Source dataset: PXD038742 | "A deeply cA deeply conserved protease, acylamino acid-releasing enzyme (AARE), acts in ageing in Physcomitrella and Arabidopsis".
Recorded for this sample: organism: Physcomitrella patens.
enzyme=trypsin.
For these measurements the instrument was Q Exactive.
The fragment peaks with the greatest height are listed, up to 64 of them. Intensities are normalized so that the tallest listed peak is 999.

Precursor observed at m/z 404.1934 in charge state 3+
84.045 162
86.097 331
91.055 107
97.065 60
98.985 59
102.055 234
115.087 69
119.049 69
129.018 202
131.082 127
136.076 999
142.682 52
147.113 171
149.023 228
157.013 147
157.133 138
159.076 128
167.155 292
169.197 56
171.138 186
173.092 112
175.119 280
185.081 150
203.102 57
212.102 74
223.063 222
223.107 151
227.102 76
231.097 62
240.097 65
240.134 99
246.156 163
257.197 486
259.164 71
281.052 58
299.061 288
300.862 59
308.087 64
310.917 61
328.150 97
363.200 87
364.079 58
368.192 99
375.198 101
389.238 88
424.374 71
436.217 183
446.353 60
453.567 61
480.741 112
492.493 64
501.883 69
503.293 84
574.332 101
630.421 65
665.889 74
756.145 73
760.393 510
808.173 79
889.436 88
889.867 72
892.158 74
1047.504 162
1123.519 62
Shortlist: {"YSAEGEAKEAR": "99%"}
Modifications: none
Formula: C50H79N15O20
Calculated monoisotopic mass: 1209.5626 Da
Precursor mass error: -3.5 ppm
Matched intensity: 37%
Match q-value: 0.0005
Source protein: Fructose-bisphosphate aldolase (LOC112283970, A0A2K1LA76)
Location: 371-381
Precursor neutral mass: 1209.558 Da
Residues the ladder does not order: G5-E6
What each peak is:
- 136.076: imm Y
- 760.393: y7
- 175.119: y1
- 102.055: imm E
- 436.217: y8-18^2
- 246.156: y2
- 1047.504: y10
- 84.045: imm E-18
- 223.107: a2
- 480.741: y9^2
- 574.332: y5
- 375.198: y3
- 889.436: y8
- 503.293: y4